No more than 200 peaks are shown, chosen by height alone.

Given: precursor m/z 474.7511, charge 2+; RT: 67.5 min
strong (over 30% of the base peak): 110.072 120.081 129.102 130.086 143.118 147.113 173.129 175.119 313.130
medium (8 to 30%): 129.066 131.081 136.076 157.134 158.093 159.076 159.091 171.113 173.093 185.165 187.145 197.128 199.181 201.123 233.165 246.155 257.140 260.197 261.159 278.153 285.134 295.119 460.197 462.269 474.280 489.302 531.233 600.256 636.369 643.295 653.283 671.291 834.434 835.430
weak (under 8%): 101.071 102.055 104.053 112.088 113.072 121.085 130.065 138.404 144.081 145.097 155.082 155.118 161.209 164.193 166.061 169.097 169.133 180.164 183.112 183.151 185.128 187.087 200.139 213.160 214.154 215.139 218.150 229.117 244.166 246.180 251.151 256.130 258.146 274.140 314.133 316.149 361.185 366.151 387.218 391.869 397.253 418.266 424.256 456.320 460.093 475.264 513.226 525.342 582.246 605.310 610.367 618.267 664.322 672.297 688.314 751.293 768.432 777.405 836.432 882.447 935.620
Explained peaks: 147.113 y1, 260.197 y2, 418.266 y4, 489.302 y5, 636.369 y6, 387.218 y7++, 313.130 b2, 460.197 b3, 531.233 b4, 618.267 b5, 129.102 y1-H2O, 130.086 y1-NH3, 201.123 y4-NH3++, 295.119 b2-H2O, 513.226 b4-H2O, 600.256 b5-H2O, 671.291 b6-H2O, 285.134 a2, 110.072 immonium H, 120.081 immonium F, 121.085 immonium F M+1, 314.133 b2 M+1, 672.297 b6-H2O M+1
Sequence: [+27.9949]-FHFASALK
ID confidence: 90%
Monoisotopic mass: 947.4865 Da
Mass error: +1.2 ppm
Share of listed intensity explained: 45%
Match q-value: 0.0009
Protein match: Endoplasmic reticulum transmembrane helix translocase (ATP13A1, Q9HD20)
Position in protein: 624-631
Protein's organism: Homo sapiens
Precursor neutral mass: 947.488 Da
Order taken from the database: none

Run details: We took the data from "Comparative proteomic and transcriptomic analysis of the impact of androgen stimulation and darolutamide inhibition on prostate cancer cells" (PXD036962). In terms of species, the sample is from Homo sapiens. Experimental condition: strain: VCaP; material: prostate cancer cell line. Digestion was done with trypsin. MS instrument: Q Exactive Plus | fragmentation: HCD.